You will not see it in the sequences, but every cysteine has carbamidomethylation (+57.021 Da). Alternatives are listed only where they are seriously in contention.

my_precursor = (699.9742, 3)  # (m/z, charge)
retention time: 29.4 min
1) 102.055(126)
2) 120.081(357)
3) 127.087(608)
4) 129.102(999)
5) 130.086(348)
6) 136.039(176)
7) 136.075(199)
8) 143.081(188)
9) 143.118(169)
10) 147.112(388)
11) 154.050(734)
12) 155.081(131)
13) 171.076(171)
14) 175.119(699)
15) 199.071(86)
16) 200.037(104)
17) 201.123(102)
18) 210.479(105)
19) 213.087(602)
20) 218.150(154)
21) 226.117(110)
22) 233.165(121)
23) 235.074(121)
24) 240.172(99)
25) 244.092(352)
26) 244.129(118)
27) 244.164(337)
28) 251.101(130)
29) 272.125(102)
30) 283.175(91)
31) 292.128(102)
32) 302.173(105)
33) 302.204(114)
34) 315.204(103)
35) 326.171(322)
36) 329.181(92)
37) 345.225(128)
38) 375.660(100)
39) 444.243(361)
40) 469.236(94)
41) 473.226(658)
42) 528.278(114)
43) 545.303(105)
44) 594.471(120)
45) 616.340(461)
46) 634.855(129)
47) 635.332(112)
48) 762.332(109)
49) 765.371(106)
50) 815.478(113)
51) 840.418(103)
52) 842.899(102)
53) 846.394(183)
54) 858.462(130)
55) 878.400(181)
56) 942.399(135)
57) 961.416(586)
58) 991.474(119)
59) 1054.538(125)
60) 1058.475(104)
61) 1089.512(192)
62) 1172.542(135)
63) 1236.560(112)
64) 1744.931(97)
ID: SM[Oxidation]DGVENLM[Oxidation]KDDDAAEAVR - 0.99
Modified residues: oxidation on M2 and oxidation on M9 | Formula: C82H136N24O36S2 | Calculated monoisotopic mass: 2096.8990 Da | Precursor error: +0.8 ppm | Matched intensity: 22% | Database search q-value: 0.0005 | Precursor neutral mass: 2096.901 Da | Residues the ladder does not order: S1-M2, D3-L8, A15-E16, A17-V18
Ion assignments:
175.12	y1
961.42	y9
616.34	y6
1089.51	y10
846.39	y8
171.08	b2-CH4SO
345.23	y3
102.06	imm(E)
235.07	b2
528.28	y5-NH3
1236.56	y11
545.30	y5

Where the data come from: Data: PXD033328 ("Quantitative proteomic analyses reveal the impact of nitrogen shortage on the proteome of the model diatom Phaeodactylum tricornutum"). The sample analysed here came from Phaeodactylum tricornutum. Sample conditions: strain: Pt1 CCMP2561; material: cells; time: 7 days. Proteolytic enzyme: trypsin. Instrument: Q Exactive HF, HCD.